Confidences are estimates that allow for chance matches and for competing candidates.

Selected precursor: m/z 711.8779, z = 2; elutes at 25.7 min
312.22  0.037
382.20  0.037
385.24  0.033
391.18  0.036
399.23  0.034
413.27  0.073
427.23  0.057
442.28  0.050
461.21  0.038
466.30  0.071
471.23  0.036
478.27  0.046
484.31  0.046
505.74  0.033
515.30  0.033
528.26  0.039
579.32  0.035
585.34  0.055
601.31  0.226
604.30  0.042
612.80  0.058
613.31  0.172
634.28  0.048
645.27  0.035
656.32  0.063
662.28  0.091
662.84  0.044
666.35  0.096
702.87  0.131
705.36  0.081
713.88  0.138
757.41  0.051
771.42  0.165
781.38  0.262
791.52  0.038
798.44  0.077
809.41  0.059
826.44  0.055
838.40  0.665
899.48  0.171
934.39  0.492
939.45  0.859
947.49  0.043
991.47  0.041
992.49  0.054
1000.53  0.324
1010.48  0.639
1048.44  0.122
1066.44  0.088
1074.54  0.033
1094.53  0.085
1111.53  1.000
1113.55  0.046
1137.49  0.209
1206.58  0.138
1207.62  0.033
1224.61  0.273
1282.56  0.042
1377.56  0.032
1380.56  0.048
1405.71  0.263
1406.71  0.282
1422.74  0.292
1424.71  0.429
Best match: VVITATGDSTFVGR
ID confidence: very strong, 99%
Share of listed intensity explained: 47%
Bond coverage: 9 of 13
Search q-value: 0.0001
Protein's organism: Periconia digitata
Neutral mass: 1421.741 Da
Termini: one end was not made by the enzyme
Explained peaks: 312.22 b3 | 385.24 internal VITA | 413.27 b4 | 466.30 b5-H2O | 478.27 y4 | 484.31 b5 | 505.74 y10++ | 579.32 y5 | 604.30 y12-NH3++ | 666.35 y6 | 702.87 prec-H2O++ | 757.41 b8 | 781.38 y7 | 838.40 y8 | 939.45 y9 | 1010.48 y10 | 1074.54 b11-H2O | 1111.53 y11 | 1224.61 y12

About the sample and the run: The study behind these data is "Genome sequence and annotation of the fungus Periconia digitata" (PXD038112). Material from Periconia digitata was analysed. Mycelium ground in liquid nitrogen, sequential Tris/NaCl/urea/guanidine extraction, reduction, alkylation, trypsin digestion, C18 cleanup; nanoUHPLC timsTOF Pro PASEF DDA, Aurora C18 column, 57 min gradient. Cleaved with trypsin. MS instrument: timsTOF Pro.